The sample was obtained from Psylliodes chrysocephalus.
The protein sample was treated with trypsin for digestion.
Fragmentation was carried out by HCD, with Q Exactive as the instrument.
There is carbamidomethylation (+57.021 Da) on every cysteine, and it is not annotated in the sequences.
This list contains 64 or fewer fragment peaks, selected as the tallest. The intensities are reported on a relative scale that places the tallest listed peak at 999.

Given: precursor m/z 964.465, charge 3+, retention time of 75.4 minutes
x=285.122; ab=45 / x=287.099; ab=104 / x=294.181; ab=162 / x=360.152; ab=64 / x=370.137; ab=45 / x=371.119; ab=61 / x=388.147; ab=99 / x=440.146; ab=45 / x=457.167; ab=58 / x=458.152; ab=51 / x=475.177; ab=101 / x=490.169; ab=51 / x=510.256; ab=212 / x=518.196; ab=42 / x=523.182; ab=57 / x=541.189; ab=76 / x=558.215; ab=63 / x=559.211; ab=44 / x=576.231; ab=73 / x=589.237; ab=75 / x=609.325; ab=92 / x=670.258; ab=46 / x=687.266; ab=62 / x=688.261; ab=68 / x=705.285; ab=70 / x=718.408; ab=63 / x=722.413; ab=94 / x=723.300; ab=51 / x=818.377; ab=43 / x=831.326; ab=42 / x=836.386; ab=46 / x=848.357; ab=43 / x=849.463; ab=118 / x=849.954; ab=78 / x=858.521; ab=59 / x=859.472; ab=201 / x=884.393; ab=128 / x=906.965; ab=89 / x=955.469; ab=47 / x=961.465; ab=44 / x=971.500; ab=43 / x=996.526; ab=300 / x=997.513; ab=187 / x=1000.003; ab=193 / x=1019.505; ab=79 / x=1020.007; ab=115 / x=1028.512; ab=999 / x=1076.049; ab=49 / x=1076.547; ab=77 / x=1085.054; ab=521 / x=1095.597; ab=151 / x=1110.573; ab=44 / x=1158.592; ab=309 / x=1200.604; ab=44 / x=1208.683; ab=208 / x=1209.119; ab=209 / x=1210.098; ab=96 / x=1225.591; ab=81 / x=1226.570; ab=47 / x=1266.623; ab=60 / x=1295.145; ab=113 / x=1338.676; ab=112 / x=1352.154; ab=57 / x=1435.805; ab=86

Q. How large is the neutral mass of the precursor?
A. Multiplying (m/z − 1.00728) by 3 gives a neutral mass of 2890.373 Da.

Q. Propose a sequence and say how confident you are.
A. {"STNGDTFLGGEDFDNILVHHLVSEFK": "confident"}

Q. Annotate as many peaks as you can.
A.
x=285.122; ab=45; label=b3-H2O / x=287.099; ab=104; label=internal-NGD / x=294.181; ab=162; label=y2 / x=360.152; ab=64; label=b4 / x=370.137; ab=45; label=? / x=371.119; ab=61; label=? / x=388.147; ab=99; label=internal-TNGD / x=440.146; ab=45; label=? / x=457.167; ab=58; label=b5-H2O / x=458.152; ab=51; label=b5-NH3 / x=475.177; ab=101; label=b5 / x=490.169; ab=51; label=? / x=510.256; ab=212; label=y4 / x=518.196; ab=42; label=? / x=523.182; ab=57; label=? / x=541.189; ab=76; label=? / x=558.215; ab=63; label=b6-H2O / x=559.211; ab=44; label=? / x=576.231; ab=73; label=b6 / x=589.237; ab=75; label=? / x=609.325; ab=92; label=y5 / x=670.258; ab=46; label=? / x=687.266; ab=62; label=? / x=688.261; ab=68; label=? / x=705.285; ab=70; label=b7-H2O / x=718.408; ab=63; label=y12++ / x=722.413; ab=94; label=y6 / x=723.300; ab=51; label=b7 / x=818.377; ab=43; label=b8-H2O / x=831.326; ab=42; label=? / x=836.386; ab=46; label=b8 / x=848.357; ab=43; label=? / x=849.463; ab=118; label=y14++ / x=849.954; ab=78; label=? / x=858.521; ab=59; label=? / x=859.472; ab=201; label=y7 / x=884.393; ab=128; label=? / x=906.965; ab=89; label=y15++ / x=955.469; ab=47; label=? / x=961.465; ab=44; label=? / x=971.500; ab=43; label=y16++ / x=996.526; ab=300; label=y8 / x=997.513; ab=187; label=? / x=1000.003; ab=193; label=y17++ / x=1019.505; ab=79; label=y18-H2O++ / x=1020.007; ab=115; label=y18-NH3++ / x=1028.512; ab=999; label=y18++ / x=1076.049; ab=49; label=y19-H2O++ / x=1076.547; ab=77; label=y19-NH3++ / x=1085.054; ab=521; label=y19++ / x=1095.597; ab=151; label=y9 / x=1110.573; ab=44; label=? / x=1158.592; ab=309; label=y20++ / x=1200.604; ab=44; label=y21-NH3++ / x=1208.683; ab=208; label=y10 / x=1209.119; ab=209; label=y21++ / x=1210.098; ab=96; label=? / x=1225.591; ab=81; label=? / x=1226.570; ab=47; label=b23-NH3++ / x=1266.623; ab=60; label=y22++ / x=1295.145; ab=113; label=y23++ / x=1338.676; ab=112; label=? / x=1352.154; ab=57; label=y24++ / x=1435.805; ab=86; label=y12

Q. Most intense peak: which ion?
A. Ion: y18++. m/z: 1028.512. Corresponds to the last 18 residues (GGEDFDNILVHHLVSEFK), charge 2+.

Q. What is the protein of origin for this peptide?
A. Heat shock 70 kDa protein cognate 5 (PSYICH_LOCUS1423, A0A9P0G7L8), residues 272 to 297.

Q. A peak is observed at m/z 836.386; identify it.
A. The ion at m/z 836.386 is b8, corresponding to the first 8 residues (STNGDTFL), charge 1+.

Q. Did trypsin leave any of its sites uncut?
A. None present.